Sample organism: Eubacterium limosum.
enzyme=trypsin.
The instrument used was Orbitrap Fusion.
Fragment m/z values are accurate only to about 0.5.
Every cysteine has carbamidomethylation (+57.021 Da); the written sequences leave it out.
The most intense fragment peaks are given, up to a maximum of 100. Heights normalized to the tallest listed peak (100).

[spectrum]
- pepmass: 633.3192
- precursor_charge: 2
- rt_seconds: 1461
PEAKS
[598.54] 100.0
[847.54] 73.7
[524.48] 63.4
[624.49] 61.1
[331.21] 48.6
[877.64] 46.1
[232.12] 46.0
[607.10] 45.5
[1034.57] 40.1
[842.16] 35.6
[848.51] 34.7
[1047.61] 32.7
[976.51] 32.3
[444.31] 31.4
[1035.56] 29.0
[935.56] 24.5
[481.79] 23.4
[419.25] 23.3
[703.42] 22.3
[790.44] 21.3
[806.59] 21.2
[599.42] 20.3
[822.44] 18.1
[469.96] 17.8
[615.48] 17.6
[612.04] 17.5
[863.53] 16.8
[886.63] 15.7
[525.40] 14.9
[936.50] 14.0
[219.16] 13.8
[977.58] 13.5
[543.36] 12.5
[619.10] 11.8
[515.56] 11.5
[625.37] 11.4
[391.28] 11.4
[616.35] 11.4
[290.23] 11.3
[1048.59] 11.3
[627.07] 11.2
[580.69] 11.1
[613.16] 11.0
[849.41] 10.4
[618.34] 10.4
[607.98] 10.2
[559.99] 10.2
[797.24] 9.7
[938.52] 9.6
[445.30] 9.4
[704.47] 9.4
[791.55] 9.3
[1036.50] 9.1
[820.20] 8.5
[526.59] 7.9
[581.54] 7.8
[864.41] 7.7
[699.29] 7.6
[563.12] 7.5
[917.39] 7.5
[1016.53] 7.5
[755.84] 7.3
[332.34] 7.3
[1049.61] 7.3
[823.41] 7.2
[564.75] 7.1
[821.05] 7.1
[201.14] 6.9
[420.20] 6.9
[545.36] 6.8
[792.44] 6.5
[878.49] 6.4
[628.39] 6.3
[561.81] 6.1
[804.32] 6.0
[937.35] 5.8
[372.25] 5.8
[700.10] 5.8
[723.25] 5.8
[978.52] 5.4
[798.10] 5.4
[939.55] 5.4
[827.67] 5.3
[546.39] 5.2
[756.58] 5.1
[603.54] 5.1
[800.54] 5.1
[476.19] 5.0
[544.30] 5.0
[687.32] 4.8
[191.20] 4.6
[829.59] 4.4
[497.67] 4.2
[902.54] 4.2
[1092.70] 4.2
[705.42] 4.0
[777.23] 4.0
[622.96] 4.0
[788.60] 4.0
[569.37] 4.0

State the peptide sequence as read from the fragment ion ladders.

Precursor at m/z 633.3192 and 2+, hence neutral mass 1264.624 Da.

y-ion series, C-terminus onward, starting at 19.018 (water plus a proton):
y2 232.12: +213.10 = a mass that would fit G + R, or N + V
y3 331.21: +99.09 = V
y4 444.31: +113.10 = L/I
y5 543.36: +99.05 = V
y6 703.42: +160.06 = C(+57.02)
y7 790.44: +87.02 = S
y8 847.54: +57.10 = G
y9 976.51: +128.97 = E
y10 1047.61: +71.10 = A
Step from the final y ion to the whole peptide (MH+): 218.02 = a mass that would fit A + F, or A + M(+15.99), or M + S

In the b series, reading runs from the N-terminus and begins at a proton (1.007):
b2 219.16: +218.15 = a mass that would fit A + F, or A + M(+15.99), or M + S
b3 290.23: +71.07 = A
b4 419.25: +129.02 = E
b5 476.19: +56.94 = G
b7 723.25: +247.06 = a mass that would fit C(+57.02) + S
b8 822.44: +99.19 = V
b9 935.56: +113.12 = L/I
b10 1034.57: +99.01 = V
From the last b ion to the whole peptide (MH+ - H2O): 213.05 = a mass that would fit G + R, or N + V

From these steps alone: (218.15 Da)AEGSCVLV(213.10 Da). L is written for L/I.

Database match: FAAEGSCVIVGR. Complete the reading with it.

218.15 Da is FA, whose residues add up to 218.106.
213.10 Da is GR, whose residues add up to 213.123.
Its calculated mass is 1264.623 Da, and the precursor gives 1264.624.

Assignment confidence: high
Peak labels: 191.20 (a2), 201.14 (b2-H2O), 219.16 (b2), 232.12 (y2), 290.23 (b3), 331.21 (y3), 391.28 (a4), 419.25 (b4), 420.20 (b4 isotope), 444.31 (y4), 445.30 (y4 isotope), 476.19 (b5), 524.48 (y10 2+), 543.36 (y5), 544.30 (y5 isotope), 545.36 (b6-H2O), 559.99 (y11 2+), 624.49 (prec-H2O 2+), 703.42 (y6), 704.47 (y6 isotope), 723.25 (b7), 790.44 (y7), 791.55 (y7 isotope), 804.32 (b8-H2O), 822.44 (b8), 823.41 (b8 isotope), 847.54 (y8), 848.51 (y8 isotope), 917.39 (b9-H2O), 935.56 (b9), 936.50 (b9 isotope), 976.51 (y9), 977.58 (y9 isotope), 1016.53 (b10-H2O), 1034.57 (b10), 1035.56 (b10 isotope), 1047.61 (y10), 1048.59 (y10 isotope)